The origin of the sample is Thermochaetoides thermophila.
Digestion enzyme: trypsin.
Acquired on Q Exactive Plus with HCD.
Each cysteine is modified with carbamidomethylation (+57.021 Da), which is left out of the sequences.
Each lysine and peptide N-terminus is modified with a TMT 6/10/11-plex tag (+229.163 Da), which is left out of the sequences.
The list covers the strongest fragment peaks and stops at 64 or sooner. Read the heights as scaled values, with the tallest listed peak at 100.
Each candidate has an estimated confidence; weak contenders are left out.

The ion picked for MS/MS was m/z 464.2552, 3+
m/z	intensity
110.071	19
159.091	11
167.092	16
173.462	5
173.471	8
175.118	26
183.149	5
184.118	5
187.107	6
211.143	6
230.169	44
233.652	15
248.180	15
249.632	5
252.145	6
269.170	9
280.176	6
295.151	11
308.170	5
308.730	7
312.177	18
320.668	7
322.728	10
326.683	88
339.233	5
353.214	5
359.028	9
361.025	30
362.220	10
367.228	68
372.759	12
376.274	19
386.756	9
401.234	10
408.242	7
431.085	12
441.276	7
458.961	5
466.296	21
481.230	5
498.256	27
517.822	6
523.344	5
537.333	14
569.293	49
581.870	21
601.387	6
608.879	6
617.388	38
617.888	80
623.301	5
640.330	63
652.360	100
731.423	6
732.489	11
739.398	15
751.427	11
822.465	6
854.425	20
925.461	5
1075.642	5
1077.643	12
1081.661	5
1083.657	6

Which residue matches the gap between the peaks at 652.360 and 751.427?
The spacing of 99.067 matches valine (V), whose residue mass is 99.068.

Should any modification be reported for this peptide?
None.

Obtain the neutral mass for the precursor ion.
The value is 1389.744 Da, the product of (m/z − 1.00728) and 3.

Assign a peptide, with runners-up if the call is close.
1) HVADVAAWHR (near certain)

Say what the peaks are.
  110.07 H immonium
  159.09 W immonium
  175.12 y1
  184.12 b1++
  230.17 tag ion
  233.65 b2++
  249.63 y3++
  269.17 b3++
  295.15 y2-NH3
  312.18 y2
  320.67 y5++
  326.68 b4++
  339.23 a1
  367.23 b1
  466.30 b2
  481.23 y3-NH3
  498.26 y3
  537.33 b3
  569.29 y4
  623.30 y5-NH3
  640.33 y5
  652.36 b4
  739.40 y6
  751.43 b5
  822.47 b6
  854.43 y7
  925.46 y8

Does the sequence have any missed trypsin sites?
There are none.

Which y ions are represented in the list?
y1, y2, y3, y4, y5, y6, y7 and y8.